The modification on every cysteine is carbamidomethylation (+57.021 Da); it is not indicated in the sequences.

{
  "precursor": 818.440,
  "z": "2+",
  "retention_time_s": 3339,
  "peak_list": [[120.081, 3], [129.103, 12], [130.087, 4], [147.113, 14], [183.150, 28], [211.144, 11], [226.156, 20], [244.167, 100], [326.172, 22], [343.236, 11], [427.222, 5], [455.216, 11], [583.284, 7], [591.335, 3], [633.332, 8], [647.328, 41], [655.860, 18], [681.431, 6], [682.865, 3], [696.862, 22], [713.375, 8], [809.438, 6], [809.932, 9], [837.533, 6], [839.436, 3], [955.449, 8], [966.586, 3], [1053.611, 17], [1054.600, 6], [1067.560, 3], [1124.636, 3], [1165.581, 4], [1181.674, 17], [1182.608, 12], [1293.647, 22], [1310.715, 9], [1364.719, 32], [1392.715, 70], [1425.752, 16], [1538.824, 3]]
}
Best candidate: PLDEGASERPLQVPK (0.99)
Modified residues: none; Share of listed intensity explained: 93%; Backbone bonds with an ion: 13 of 14; Taxon: Homo sapiens
Marked peaks: 244.17: y2, 1392.72: b13, 647.33: b12 2+, 1364.72: a13, 183.15: a2, 1293.65: b12, 696.86: b13 2+, 326.17: b3, 226.16: y2-H2O, 655.86: y12 2+, 1181.67: y11, 1053.61: y9, 1425.75: y13, 147.11: y1, 129.10: y1-H2O, 211.14: b2, 343.24: y3, 455.22: b4, 809.93: prec-NH3 2+, 1310.72: y12, 955.45: b9, 713.38: y13 2+, 681.43: y6, 809.44: prec-H2O 2+, 837.53: y7, 427.22: a4, 130.09: y1-NH3, 1165.58: b11, 1124.64: y10, 966.59: y8, 591.34: y11 2+, 1538.82: y14

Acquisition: This one is from Homo sapiens. Ion dissociation was performed by HCD.